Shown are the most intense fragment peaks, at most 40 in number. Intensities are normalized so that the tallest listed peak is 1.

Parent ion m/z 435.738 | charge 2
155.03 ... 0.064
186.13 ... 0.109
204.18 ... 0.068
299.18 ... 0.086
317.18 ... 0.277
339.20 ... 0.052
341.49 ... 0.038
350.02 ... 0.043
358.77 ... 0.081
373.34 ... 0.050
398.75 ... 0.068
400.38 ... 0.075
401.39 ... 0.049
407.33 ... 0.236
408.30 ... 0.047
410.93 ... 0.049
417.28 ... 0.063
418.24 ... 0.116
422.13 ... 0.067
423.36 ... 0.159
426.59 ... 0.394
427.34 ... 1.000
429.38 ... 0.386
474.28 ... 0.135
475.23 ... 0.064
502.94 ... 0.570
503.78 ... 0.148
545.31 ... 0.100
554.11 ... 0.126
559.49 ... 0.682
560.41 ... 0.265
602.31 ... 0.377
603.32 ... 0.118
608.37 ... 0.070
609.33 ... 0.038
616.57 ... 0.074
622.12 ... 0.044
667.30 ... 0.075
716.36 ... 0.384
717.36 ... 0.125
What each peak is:
204.18 y2
317.18 y3
545.31 y5
602.31 y6
716.36 y7
358.77 y7^2+
407.33 y8^2+
155.03 b2
554.11 b6
667.30 b7
186.13 y2-H2O
299.18 y3-H2O
422.13 b5-NH3
426.59 parent-H2O^2+
603.32 y6 iso1
717.36 y7 iso1
ID: GPNGLDLGK [0.99]
Calculated monoisotopic mass: 869.4607 Da
Intensity explained: 39%
Backbone bonds with an ion: 6 of 8
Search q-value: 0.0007
Measured neutral mass: 869.461 Da

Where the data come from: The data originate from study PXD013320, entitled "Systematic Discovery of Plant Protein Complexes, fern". This one is from Ceratopteris richardii. The sample: run type: fraction series; material: frond extract; extract: native extract, size exclusion chromatography. The enzyme used for digestion was trypsin. Data acquired on Orbitrap Fusion. Fragment masses are of low resolution, good to about 0.5 m/z.